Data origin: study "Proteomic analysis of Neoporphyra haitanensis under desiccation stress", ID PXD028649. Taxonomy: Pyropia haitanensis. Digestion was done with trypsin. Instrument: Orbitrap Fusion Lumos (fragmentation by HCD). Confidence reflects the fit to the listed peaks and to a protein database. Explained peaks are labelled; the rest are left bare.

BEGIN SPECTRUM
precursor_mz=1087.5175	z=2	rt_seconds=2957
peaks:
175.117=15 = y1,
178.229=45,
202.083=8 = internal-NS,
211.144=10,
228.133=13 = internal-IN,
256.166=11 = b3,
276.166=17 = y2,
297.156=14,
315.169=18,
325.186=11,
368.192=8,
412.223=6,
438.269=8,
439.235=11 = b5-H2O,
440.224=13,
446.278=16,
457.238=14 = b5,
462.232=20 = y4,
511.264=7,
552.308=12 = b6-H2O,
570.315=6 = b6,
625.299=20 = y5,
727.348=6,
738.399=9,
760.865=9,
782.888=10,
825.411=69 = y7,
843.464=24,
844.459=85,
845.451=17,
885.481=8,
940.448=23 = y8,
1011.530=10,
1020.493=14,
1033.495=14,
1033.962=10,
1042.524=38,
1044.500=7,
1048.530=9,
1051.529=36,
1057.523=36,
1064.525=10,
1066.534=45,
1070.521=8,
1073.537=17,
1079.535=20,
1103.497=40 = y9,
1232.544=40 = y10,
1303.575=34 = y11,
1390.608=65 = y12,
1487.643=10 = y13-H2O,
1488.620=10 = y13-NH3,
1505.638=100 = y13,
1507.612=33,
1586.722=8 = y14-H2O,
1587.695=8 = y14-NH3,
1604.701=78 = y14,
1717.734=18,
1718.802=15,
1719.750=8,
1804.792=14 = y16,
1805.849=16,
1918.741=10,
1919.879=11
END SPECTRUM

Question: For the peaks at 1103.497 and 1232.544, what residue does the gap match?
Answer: A residue mass of 129.043, that of glutamate (E), matches the observed gap of 129.047.

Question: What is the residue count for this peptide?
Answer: Residue count: 20.

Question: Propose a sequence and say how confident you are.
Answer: AAINSLVDSAEYDSLYGETR
Estimated confidence: confident, 99%

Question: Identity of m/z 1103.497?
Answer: m/z 1103.497 is identified as y9, representing the last 9 residues (YDSLYGETR), charge 1+.

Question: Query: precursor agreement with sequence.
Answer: The calculated m/z is 1087.5160, so the error is +1.4 ppm.

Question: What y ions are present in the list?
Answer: y1, y2, y4, y5, y7, y8, y9, y10, y11, y12, y13, y14 and y16.